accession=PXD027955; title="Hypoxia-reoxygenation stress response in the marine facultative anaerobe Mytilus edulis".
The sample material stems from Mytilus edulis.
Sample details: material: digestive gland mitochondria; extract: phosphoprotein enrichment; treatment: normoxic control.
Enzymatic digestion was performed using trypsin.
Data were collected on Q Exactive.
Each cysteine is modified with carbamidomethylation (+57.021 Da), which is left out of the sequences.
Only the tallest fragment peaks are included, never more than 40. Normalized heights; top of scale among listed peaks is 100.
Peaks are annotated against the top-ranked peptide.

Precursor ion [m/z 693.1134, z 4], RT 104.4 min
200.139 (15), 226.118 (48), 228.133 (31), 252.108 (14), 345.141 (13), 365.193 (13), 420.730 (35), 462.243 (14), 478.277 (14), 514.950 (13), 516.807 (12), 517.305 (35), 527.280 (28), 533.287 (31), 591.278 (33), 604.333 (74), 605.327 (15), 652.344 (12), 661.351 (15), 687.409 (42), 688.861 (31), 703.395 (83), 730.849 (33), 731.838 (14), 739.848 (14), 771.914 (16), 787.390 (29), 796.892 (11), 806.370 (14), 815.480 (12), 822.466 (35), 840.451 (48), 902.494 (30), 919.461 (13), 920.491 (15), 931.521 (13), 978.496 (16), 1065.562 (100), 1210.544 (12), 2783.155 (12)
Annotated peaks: internal-NI-CO at 200.139, internal-PQ at 226.118, internal-NI at 228.133, internal-HN at 252.108, internal-SEQ at 345.141, internal-LHN at 365.193, y7(2+) at 420.730, internal-PQHV at 462.243, internal-LLHN at 478.277, y13(3+) at 514.950, y4 at 517.305, y9(2+) at 533.287, y5 at 604.333, precursor-NH3(4+) at 688.861, y6 at 703.395, b12-H2O(2+) at 730.849, b12(2+) at 739.848, y13(2+) at 771.914, b13-H2O(2+) at 787.390, y7 at 840.451, y9 at 1065.562
ID: ENKEQADWLLHNIIPQHVSEQLK, 0.90
Formula: C123H193N35O38 | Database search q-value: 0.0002 | Protein: Adenylate cyclase type 9 (MEDL_18127, A0A8S3RER8) | Position in protein: 931-953 | Protein's organism: Mytilus edulis